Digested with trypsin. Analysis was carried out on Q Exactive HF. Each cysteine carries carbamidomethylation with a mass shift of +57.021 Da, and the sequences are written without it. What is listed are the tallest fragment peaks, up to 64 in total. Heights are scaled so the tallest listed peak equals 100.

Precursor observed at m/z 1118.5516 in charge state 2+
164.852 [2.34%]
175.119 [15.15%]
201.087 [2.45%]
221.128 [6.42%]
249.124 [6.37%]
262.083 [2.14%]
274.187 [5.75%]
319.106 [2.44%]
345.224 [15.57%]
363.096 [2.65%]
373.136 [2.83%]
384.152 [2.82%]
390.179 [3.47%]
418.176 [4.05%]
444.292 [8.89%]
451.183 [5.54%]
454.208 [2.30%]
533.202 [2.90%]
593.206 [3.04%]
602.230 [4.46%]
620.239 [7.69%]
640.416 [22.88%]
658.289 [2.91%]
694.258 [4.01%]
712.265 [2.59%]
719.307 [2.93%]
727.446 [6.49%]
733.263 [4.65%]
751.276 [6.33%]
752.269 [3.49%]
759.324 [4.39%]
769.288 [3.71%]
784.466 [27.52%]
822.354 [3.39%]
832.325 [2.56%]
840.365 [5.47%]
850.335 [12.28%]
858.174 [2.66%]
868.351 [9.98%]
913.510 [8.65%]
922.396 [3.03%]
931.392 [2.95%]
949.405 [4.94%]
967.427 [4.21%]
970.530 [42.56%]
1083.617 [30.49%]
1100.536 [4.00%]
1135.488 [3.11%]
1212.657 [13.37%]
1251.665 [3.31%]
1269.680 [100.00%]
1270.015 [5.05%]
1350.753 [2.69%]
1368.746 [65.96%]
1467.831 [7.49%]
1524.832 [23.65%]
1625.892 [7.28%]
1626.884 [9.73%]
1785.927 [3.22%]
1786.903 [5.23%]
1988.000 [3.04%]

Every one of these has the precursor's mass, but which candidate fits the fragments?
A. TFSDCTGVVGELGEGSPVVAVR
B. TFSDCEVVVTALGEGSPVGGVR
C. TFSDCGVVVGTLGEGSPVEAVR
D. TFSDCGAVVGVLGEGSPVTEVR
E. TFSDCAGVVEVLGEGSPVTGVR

Final answer: A, TFSDCTGVVGELGEGSPVVAVR.

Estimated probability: 99%
Peak identities:
y1 175.119
a2 221.128
b2 249.124
y2 274.187
int(CTG) 319.106
y3 345.224
int(SDC) 363.096
int(CTGV) 418.176
y4 444.292
b4 451.183
b5-H2O 593.206
y6 640.416
b6-H2O 694.258
b6 712.265
y7 727.446
b7-H2O 751.276
b7 769.288
y8 784.466
b8-H2O 850.335
b8 868.351
y9 913.510
b9-H2O 949.405
b9 967.427
y10 970.530
y11 1083.617
b11-H2O 1135.488
y12 1212.657
y13-H2O 1251.665
y13 1269.680
y14-H2O 1350.753
y14 1368.746
y15 1467.831
y16 1524.832
y17 1625.892
y17 isotope 1626.884
y18 1785.927
y20 1988.000